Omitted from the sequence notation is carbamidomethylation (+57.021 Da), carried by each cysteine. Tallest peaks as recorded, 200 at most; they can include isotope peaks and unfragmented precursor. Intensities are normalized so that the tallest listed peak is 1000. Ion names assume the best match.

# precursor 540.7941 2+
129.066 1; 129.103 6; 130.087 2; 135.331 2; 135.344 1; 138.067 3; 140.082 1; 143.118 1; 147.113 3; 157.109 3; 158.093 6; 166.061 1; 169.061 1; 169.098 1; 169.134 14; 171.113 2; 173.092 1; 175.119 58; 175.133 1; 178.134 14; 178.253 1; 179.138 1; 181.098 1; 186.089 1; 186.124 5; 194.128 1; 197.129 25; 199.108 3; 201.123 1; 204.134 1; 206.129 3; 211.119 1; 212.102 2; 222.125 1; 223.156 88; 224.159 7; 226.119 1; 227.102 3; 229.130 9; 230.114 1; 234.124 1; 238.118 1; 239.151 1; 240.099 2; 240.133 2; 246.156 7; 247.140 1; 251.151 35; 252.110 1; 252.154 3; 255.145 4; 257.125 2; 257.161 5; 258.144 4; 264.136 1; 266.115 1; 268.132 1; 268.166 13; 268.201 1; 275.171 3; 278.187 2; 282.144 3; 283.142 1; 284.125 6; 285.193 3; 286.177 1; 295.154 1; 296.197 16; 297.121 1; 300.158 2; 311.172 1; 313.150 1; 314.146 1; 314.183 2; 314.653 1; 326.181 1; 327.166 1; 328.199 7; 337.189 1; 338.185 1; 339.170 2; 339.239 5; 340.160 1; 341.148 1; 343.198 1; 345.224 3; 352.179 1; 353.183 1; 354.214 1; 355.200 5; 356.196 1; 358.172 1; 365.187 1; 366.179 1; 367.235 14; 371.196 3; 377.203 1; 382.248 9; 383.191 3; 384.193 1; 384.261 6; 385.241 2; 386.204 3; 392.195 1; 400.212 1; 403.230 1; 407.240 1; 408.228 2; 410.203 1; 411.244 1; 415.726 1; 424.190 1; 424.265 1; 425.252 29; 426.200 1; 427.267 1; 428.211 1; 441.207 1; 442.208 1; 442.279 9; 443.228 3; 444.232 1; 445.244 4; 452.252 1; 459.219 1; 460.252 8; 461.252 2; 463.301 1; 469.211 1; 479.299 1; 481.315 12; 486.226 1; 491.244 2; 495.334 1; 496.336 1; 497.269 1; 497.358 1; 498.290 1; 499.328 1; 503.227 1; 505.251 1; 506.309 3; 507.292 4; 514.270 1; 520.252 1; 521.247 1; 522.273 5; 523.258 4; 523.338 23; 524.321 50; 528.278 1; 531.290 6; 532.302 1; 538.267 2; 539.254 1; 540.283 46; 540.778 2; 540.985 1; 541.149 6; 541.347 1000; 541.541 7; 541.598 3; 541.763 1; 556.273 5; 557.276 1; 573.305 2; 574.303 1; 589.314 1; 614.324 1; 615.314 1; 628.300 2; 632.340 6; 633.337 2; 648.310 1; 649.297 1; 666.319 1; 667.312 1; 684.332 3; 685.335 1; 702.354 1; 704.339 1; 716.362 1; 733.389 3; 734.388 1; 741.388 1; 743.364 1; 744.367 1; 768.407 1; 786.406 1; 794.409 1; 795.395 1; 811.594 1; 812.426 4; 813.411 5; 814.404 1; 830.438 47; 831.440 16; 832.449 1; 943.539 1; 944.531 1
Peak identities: y_1 +K (147.113), y_2 +Q (275.171), y_3 +Q (403.230), y_4 +G (460.252), y_5 +A (531.290), y_6 +T (632.340), y_7 +T (733.389), y_8 +P (830.438), y_8++ (415.726), b_2 +HI (251.151), b_6++ (311.172), y_1-H2O (129.103), y_1-NH3 (130.087), y_2-H2O (257.161), y_2-NH3 (258.144), y_3-NH3 (386.204), y_4-NH3 (443.228), y_5-NH3 (514.270), y_6-H2O (614.324), y_6-NH3 (615.314), y_7-NH3 (716.362), y_8-H2O (812.426), y_8-NH3 (813.411), a_2 (223.156), TAG-H2O internal (212.102), TAG internal (230.114), AGQ internal (257.125), PTT-H2O internal (282.144), PTT internal (300.158), GQQ internal (314.146), TAGQ internal (358.172), PTTA internal (371.196), PTTAGQ internal (556.273), a_2 iso1 (224.159), b_2 iso1 (252.154), y_4-NH3 iso1 (444.232), y_4 iso1 (461.252), PTTAGQ internal iso1 (557.276), y_7 iso1 (734.388), y_8 iso1 (831.440), y_8 iso2 (832.449)
Proposed sequence: HIPTTAGQQK
Match probability: 99%
Competing matches: none close
Modifications: none | Molecular formula: C46H77N15O15 | Calculated mass: 1079.5724 Da | Error: +1.2 ppm | Share of listed intensity explained: 15% | Cleavages seen: 8 of 9 | Measured neutral mass: 1079.574 Da | Peptide ends: one end was not made by the enzyme

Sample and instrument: The sample was prepared from Moorella thermoacetica ATCC 39073. Sample conditions: strain: ATCC 39073. The enzyme used for digestion was trypsin. Instrument: Orbitrap Fusion Lumos; fragmentation: HCD.